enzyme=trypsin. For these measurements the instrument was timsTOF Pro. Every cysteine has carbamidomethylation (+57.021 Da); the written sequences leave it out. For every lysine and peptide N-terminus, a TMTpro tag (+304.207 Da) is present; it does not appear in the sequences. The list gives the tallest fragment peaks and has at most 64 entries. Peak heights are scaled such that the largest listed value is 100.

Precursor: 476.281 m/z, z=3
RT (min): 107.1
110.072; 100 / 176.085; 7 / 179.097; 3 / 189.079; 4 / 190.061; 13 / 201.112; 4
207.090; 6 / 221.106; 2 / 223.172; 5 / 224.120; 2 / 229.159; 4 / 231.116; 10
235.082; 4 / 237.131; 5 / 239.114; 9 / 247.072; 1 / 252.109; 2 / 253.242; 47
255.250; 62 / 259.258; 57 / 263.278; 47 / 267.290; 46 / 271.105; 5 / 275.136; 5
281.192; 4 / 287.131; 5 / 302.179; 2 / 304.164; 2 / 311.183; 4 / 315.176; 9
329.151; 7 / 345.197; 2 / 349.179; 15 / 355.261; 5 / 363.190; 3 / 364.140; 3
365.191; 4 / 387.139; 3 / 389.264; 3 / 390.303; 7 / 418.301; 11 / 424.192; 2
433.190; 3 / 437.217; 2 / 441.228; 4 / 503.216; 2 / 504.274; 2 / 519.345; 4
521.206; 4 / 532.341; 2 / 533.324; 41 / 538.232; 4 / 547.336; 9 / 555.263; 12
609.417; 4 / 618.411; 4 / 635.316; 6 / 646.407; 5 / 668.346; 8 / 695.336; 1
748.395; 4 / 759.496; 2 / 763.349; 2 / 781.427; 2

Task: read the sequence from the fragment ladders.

The precursor's neutral mass is 1425.821 Da, given m/z 476.281 and charge 3+.

Starting from water plus a proton (19.018), the y series reads from the C-terminus:
y2 304.164: +285.146 = possibly E + R, or V + W (order not shown)
y3 441.228: +137.064 = H
y4 555.263: +114.035 = N
y5 668.346: +113.083 = L/I
y6 781.427: +113.081 = L/I
Final y -> MH+: 645.40 = residues left unassigned

With a proton (1.007) as the starting point, the b ladder from the N-terminus reads:
b1 418.301: +417.294 = L/I with the terminal +304.21
b2 533.324: +115.023 = D
b3 646.407: +113.083 = L/I
b4 759.496: +113.089 = L/I

Sequence with mass gaps: LDLLLNH[285.146 Da]. Mass does not tell L from I, so L stands for either.

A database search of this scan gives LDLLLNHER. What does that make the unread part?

- ER: calculated 285.144, observed 285.146
Its calculated mass is 1425.826 Da, and the precursor gives 1425.821.

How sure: secure
Fragment assignments: imm. H = 110.072; y2-NH3 = 287.131; y2 = 304.164; int. LNH = 365.191; a1 = 390.303; b1 = 418.301; y3-NH3 = 424.192; y3 = 441.228; b2 = 533.324; y4-NH3 = 538.232; y4 = 555.263; a3 = 618.411; b3 = 646.407; y5 = 668.346; b4 = 759.496; y6 = 781.427